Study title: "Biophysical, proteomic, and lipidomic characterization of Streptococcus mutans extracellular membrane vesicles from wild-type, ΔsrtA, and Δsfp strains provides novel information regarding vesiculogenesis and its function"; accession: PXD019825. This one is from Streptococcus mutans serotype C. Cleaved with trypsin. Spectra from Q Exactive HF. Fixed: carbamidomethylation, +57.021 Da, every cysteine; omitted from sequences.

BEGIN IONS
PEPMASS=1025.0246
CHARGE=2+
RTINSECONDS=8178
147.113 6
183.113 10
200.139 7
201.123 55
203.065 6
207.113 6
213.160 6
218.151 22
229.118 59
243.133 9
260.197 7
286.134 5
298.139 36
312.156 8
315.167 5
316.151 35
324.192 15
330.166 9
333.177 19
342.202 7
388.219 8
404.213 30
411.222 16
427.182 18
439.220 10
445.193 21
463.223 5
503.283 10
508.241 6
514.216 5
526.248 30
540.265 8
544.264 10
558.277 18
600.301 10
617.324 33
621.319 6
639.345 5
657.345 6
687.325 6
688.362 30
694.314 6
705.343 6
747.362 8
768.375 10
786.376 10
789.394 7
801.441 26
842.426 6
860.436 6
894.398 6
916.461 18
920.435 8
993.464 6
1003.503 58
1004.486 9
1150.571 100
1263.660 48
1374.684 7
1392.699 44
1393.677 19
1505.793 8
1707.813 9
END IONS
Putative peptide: EVIDSLEIFSDLANVADAK
Conf.: 99%
Chemical formula: C90H145N21O33
Monoisotopic mass: 2048.0314 Da
Matched intensity: 74%
Cleavages seen: 16 of 18
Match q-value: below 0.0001
Order not fixed by the main ion series: E1-V2, D4-S5
Identified fragments:
m/z 147.113: y1
m/z 200.139: y2-18
m/z 201.123: a2
m/z 203.065: int DS
m/z 213.160: int VI
m/z 218.151: y2
m/z 229.118: b2
m/z 243.133: int LE
m/z 312.156: int SLE-18
m/z 315.167: y3-18
m/z 316.151: y3-17
m/z 324.192: b3-18
m/z 330.166: int SLE
m/z 333.177: y3
m/z 342.202: b3
m/z 404.213: y4
m/z 439.220: b4-18
m/z 445.193: int DSLE
m/z 503.283: y5
m/z 526.248: b5-18
m/z 544.264: b5
m/z 600.301: y6-17
m/z 617.324: y6
m/z 657.345: b6
m/z 688.362: y7
m/z 768.375: b7-18
m/z 801.441: y8
m/z 916.461: y9
m/z 1003.503: y10
m/z 1150.571: y11
m/z 1263.660: y12
m/z 1374.684: y13-18
m/z 1392.699: y13
m/z 1505.793: y14